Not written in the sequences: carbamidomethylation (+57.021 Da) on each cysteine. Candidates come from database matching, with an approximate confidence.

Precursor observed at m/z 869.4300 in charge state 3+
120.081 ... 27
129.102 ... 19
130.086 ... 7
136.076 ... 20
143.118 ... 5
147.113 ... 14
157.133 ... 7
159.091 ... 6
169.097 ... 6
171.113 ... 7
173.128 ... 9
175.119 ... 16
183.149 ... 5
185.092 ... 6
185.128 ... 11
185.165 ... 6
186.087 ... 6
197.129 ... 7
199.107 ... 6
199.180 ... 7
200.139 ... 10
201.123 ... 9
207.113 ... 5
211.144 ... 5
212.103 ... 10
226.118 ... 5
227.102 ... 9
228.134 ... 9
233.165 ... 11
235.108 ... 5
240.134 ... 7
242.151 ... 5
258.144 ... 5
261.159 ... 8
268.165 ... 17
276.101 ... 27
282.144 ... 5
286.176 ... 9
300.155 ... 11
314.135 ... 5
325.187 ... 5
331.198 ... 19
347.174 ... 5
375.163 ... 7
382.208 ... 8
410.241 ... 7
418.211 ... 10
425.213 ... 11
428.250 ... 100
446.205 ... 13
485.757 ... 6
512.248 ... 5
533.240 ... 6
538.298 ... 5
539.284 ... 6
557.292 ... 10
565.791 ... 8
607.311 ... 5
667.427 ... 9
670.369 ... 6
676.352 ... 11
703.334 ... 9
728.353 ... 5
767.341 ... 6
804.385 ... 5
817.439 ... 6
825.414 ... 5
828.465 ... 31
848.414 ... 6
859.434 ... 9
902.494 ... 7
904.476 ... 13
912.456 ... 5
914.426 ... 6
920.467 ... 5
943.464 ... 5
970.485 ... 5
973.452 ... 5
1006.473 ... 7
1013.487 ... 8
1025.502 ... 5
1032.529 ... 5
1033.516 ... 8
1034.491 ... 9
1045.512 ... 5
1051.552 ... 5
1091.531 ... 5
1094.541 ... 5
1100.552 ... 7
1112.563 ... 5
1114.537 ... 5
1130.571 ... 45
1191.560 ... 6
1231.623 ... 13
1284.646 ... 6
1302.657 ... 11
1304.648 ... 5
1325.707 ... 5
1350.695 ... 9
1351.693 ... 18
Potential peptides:
#1 GAM[Oxidation]VASFSPAAGQLATPESFIEPPSK	99%
PTMs: oxidation on M3
Elemental formula: C116H180N28O38S
Monoisotopic mass: 2605.2734 Da
Precursor error: -2.0 ppm
Share of listed intensity explained: 64%
Protein's organism: Homo sapiens
Peak assignments: y4 428.25 | y10 1130.57 | imm. F 120.08 | b3 276.10 | y1-H2O 129.10 | y3 331.20 | internal LAT-H2O 268.17 | y1 147.11 | y11 1231.62 | b5 446.21 | y8 904.48 | internal LA 185.13 | y12 1302.66 | internal PAAGQ 425.21 | internal FI-CO 233.17 | y5 557.29 | a5 418.21 | b3-CH4SO 212.10 | internal PESFIE 703.33 | internal PE 227.10 | internal LAT 286.18 | y10²⁺ 565.79 | internal FI 261.16 | y9 1033.52 | b5-CH4SO 382.21 | internal PAA 240.13 | b4 375.16 | y1-NH3 130.09 | y4-H2O 410.24 | internal VA 171.11 | internal LA-CO 157.13 | b11 1006.47 | b8 767.34 | internal TP 199.11 | y12-H2O 1284.65 | internal GQ 186.09 | b6 533.24 | internal SP 185.09 | y6 670.37 | b13 1191.56 | y5-H2O 539.28 | y7 817.44 | internal PA 169.10 | y18²⁺ 920.47 | internal VA-CO 143.12 | internal PAAGQL 538.30 | y10-H2O 1112.56 | y11-H2O²⁺ 607.31 | b14 1304.65 | a4 347.17 | internal QL 242.15 | internal SF-CO 207.11 | internal PES 314.14 | internal VAS 258.14 | internal PPS 282.14 | internal SF 235.11

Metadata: The analysed material came from Homo sapiens. Proteolysis: trypsin. These are HCD spectra.